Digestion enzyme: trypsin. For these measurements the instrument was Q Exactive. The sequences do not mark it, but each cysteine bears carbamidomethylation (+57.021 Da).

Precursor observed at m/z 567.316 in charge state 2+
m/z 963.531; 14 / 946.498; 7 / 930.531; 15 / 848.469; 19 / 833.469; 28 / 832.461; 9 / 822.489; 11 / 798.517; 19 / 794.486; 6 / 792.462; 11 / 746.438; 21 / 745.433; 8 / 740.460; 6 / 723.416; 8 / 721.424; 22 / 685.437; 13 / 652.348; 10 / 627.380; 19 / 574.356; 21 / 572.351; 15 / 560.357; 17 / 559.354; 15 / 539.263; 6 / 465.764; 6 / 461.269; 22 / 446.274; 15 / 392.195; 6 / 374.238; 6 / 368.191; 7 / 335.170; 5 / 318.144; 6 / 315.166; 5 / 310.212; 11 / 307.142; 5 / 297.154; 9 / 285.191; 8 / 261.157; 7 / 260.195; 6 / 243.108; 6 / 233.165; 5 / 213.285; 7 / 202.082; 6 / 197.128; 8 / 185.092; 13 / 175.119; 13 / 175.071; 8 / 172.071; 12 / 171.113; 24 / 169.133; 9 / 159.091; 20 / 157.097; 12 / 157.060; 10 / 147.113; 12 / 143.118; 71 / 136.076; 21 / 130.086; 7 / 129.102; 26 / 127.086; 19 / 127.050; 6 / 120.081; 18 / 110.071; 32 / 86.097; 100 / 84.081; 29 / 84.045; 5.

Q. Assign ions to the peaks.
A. 84.08 = imm K-17, 86.10 = imm L/I, 120.08 = imm F, 129.10 = y1-18, 130.09 = y1-17, 143.12 = a2, 147.11 = y1, 171.11 = b2, 243.11 = internal GNA, 260.20 = y2, 297.15 = internal LSN-18, 315.17 = internal LSN, 374.24 = y3, 461.27 = y4, 574.36 = y5, 721.42 = y6, 792.46 = y7, 946.50 = y9-17, 963.53 = y9

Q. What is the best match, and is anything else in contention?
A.
1. GLGNAFLSNIK, probability 90%

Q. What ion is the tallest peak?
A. You are looking at imm L/I at m/z 86.097, which corresponds to the immonium ion of leucine or isoleucine.

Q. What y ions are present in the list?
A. y1, y2, y3, y4, y5, y6, y7 and y9.

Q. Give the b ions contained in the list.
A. b2.